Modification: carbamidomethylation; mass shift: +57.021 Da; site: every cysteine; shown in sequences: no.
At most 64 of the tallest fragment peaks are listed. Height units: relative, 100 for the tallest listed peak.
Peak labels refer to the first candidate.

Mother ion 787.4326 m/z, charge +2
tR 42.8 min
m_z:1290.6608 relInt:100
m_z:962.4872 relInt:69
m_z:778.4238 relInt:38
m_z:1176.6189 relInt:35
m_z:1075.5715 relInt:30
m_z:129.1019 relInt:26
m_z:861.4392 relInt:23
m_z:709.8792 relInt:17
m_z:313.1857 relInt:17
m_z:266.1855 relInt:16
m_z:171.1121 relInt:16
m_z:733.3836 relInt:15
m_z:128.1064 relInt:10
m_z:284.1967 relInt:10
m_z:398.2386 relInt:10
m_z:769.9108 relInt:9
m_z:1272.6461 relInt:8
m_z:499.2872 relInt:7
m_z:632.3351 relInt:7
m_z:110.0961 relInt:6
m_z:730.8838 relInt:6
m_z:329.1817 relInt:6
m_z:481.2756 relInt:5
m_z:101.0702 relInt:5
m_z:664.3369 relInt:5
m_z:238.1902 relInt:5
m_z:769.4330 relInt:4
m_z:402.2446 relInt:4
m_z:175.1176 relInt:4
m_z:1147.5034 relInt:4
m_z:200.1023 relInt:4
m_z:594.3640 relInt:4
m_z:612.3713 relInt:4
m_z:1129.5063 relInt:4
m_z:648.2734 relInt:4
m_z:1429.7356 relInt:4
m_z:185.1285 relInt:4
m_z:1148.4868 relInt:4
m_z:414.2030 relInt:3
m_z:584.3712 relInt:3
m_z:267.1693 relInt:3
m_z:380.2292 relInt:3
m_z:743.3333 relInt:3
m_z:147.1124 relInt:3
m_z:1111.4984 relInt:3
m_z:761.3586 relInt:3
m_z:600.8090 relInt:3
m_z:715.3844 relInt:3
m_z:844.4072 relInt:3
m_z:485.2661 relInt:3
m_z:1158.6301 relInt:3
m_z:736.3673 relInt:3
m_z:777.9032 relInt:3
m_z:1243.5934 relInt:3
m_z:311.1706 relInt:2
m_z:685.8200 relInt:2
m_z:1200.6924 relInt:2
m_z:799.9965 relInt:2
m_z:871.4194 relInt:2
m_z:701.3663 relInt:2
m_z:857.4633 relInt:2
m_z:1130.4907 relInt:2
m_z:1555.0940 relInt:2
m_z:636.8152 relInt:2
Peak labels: 175.12 [y1]; 402.24 [y3]; 632.34 [y5]; 733.38 [y6]; 861.44 [y7]; 962.49 [y8]; 1075.57 [y9]; 1176.62 [y10]; 1290.66 [y11]; 709.88 [y12++]; 284.20 [b2]; 398.24 [b3]; 499.29 [b4]; 612.37 [b5]; 844.41 [y7-NH3]; 1272.65 [y11-H2O]; 701.37 [y12-NH3++]; 266.19 [b2-H2O]; 267.17 [b2-NH3]; 380.23 [b3-H2O]; 481.28 [b4-H2O]; 594.36 [b5-H2O]; 128.11 [a1]; 584.37 [a5]; 778.42 [p-H2O++]; 311.17 [internal-NTL-H2O]; 329.18 [internal-NTL]; 101.07 [Imm-Q]
Call: [+42.0106]-LKNTLTQTTENLR
Estimated probability: 99%
PTMs: acetylation on the N-terminus; Precursor mass error: +2.2 ppm; Share of listed intensity explained: 72%; Protein match: Desmoplakin (DSP, P15924); Residues: 1412-1424; Organism: Homo sapiens; Precursor neutral mass: 1572.851 Da; Residues whose order the peaks leave open: T9-E10, N11-L12

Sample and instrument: The biological material was derived from Homo sapiens. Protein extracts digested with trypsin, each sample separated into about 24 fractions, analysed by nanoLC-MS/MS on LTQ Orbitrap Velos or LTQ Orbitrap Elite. Digestion protease: trypsin. The fragmentation method was HCD.